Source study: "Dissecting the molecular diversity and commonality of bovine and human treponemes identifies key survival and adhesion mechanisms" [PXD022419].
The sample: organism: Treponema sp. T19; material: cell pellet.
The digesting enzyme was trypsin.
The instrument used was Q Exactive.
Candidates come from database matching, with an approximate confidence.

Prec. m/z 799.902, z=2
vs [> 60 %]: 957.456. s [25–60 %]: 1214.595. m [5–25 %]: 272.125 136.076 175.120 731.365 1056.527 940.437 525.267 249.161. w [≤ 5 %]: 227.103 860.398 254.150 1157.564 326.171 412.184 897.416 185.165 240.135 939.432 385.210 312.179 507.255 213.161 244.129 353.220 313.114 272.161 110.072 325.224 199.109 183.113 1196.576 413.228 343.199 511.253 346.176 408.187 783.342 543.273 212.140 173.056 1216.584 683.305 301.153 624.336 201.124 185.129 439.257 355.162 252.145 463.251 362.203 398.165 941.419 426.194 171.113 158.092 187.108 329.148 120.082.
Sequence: GDVLGTVPEGNFTHR - very high, 99%
Mods: none | Calculated mass: 1597.7849 Da | Share of listed intensity explained: 78% | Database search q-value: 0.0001 | From protein: V-type ATP synthase alpha chain (atpA, A0AA87NS60) | Observed mass: 1597.789 Da
Fragment ions: 110.072 -> imm H, 120.082 -> imm F, 158.092 -> y_1-NH3, 171.113 -> int. LG, 173.056 -> b_2, 175.120 -> y_1, 183.113 -> int. TV-H2O, 185.165 -> int. VL-CO, 199.109 -> int. PE-CO, 201.124 -> int. TV, 213.161 -> int. VL, 227.103 -> int. PE, 244.129 -> a_3, 254.150 -> int. LGT-H2O, 272.125 -> b_3, 272.161 -> int. LGT, 312.179 -> y_2, 326.171 -> int. VPE, 385.210 -> b_4, 398.165 -> int. PEGN, 413.228 -> y_3, 525.267 -> b_6-H2O, 543.273 -> b_6, 624.336 -> b_7-H2O, 731.365 -> y_6, 860.398 -> y_7, 940.437 -> y_8-NH3, 957.456 -> y_8, 1056.527 -> y_9, 1157.564 -> y_10, 1196.576 -> y_11-H2O, 1214.595 -> y_11